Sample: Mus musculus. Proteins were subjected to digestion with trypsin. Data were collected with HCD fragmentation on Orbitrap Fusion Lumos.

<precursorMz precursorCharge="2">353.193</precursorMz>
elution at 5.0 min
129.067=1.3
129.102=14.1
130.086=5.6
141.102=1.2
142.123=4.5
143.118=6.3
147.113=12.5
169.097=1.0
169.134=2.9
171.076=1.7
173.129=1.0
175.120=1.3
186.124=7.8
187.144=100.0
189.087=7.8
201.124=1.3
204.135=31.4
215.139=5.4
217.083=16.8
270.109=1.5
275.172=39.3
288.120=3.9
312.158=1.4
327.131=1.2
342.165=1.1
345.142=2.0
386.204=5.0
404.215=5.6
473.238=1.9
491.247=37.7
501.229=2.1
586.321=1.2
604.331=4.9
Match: TLSEAGK
Certainty: almost certain
Modified residues: none | Monoisotopic mass: 704.3705 Da | Matched intensity: 93% | Protein match: Plastin-3 (Pls3, Q99K51) | Residues: 531-537 | Protein's organism: Mus musculus
Annotated peaks: y1 +K 147.113, y2 +G 204.135, y3 +A 275.172, y4 +E 404.215, y5 +S 491.247, y6 +L 604.331, b2 +TL 215.139, y1-H2O 129.102, y1-NH3 130.086, y2-H2O 186.124, y4-H2O 386.204, y5-H2O 473.238, y6-H2O 586.321, a2 187.144, AG internal 129.067, LS-CO internal 173.129, SE-CO internal 189.087, LS internal 201.124, SE internal 217.083, SEA-H2O internal 270.109, SEA internal 288.120, SEAG internal 345.142